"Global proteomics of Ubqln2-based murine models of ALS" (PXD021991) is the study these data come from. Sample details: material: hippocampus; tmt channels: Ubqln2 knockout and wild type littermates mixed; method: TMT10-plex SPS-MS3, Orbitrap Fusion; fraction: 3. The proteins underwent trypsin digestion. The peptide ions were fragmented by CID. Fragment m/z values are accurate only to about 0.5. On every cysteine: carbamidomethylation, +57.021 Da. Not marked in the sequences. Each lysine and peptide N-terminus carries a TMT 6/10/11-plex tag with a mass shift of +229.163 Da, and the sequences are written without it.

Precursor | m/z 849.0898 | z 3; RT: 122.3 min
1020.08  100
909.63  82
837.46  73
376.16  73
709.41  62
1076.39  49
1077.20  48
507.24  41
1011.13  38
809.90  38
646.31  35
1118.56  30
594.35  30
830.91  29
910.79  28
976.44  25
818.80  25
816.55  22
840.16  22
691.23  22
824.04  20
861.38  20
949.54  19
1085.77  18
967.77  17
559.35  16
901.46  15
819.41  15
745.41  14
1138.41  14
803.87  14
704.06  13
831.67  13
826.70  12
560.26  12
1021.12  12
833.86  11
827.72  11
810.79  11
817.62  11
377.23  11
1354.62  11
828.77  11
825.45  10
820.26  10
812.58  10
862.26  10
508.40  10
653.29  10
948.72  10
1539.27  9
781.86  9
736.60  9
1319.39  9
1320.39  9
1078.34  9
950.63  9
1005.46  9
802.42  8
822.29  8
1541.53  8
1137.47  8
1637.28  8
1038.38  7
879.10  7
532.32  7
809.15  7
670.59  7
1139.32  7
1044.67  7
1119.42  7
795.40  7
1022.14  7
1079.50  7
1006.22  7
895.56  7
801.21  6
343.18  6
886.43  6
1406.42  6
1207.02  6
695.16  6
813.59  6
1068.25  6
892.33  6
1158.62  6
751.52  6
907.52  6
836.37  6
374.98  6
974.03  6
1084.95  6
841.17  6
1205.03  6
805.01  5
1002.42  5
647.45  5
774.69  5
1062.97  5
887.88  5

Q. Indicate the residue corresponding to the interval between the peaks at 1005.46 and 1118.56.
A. It works out to 113.10, which fits leucine or isoleucine (L/I) (residue mass 113.08).

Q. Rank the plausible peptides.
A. GDMISQSGLSNSTESLDSMK 99%

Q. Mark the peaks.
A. 376.16 y1, 377.23 y1 isotope, 507.24 y2, 508.40 y2 isotope, 594.35 y3, 646.31 b4, 647.45 b4 isotope, 704.06 b12^2+, 709.41 y4, 745.41 b13-H2O^2+, 809.90 b14-H2O^2+, 818.80 b14^2+, 822.29 y5, 833.86 y14-H2O^2+, 861.38 b6, 862.26 b6 isotope, 909.63 y6, 910.79 y6 isotope, 976.44 b17^2+, 1005.46 b8, 1011.13 b18-H2O^2+, 1020.08 b18^2+, 1038.38 y7, 1076.39 b19-H2O^2+, 1085.77 b19^2+, 1118.56 b9, 1119.42 b9 isotope